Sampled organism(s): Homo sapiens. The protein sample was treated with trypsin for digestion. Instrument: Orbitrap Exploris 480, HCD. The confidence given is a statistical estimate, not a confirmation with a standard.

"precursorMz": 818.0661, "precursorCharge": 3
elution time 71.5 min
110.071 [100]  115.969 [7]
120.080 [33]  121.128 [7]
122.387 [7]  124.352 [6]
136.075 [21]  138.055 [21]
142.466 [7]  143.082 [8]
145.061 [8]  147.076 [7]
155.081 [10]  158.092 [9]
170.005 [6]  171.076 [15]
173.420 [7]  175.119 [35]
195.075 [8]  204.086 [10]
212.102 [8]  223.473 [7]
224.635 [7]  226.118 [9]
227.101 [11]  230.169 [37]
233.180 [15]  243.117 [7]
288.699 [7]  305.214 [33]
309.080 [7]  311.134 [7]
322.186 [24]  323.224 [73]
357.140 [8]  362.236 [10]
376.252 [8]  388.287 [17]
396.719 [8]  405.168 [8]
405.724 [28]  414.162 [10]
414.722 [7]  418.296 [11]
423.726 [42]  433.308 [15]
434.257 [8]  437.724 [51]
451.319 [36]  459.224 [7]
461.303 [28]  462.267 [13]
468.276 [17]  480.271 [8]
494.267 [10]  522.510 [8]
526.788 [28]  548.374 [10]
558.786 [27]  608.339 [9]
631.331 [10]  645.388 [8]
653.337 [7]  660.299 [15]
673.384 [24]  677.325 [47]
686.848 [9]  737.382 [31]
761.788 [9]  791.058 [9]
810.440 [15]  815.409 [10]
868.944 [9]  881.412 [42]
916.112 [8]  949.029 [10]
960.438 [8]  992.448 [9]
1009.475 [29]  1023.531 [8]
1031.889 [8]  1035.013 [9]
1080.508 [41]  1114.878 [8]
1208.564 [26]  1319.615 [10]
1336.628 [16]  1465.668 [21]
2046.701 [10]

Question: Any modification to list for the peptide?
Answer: Yes, the peptide is modified: a TMTpro tag on the N-terminus and oxidation on M3.

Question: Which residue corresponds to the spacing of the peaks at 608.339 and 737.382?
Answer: The gap comes to 129.043. The residue that fits is glutamate (E), residue mass 129.043.

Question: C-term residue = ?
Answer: Arginine, R.

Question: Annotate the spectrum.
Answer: 110.071 -> immonium H, 437.724 -> b(5) 2+, 677.325 -> y(5), 881.412 -> y(7), 1080.508 -> y(9), 175.119 -> y(1), 305.214 -> cleaved tag, 120.080 -> immonium F, 737.382 -> b(4), 1009.475 -> y(8), 461.303 -> b(2), 558.786 -> b(7) 2+, 1208.564 -> y(10), 322.186 -> y(2), 673.384 -> b(4)-CH4SO, 1465.668 -> y(12), 1336.628 -> y(11), 433.308 -> a(2), 810.440 -> b(5)-CH4SO, 660.299 -> y(5)-NH3, 227.101 -> int. PE, 362.236 -> b(1), 494.267 -> b(6) 2+, 992.448 -> y(8)-NH3, 608.339 -> b(3), 686.848 -> b(9) 2+, 226.118 -> y(3) 2+, 158.092 -> y(1)-NH3

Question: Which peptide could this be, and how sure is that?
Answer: [TMTpro]-GVM[Oxidation]EHLEQQAQGFPEEFR [99%]

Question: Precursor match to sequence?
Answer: Expected m/z 818.0677; deviation -2.0 ppm.

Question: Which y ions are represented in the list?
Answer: y1, y2, y3, y5, y7, y8, y9, y10, y11 and y12.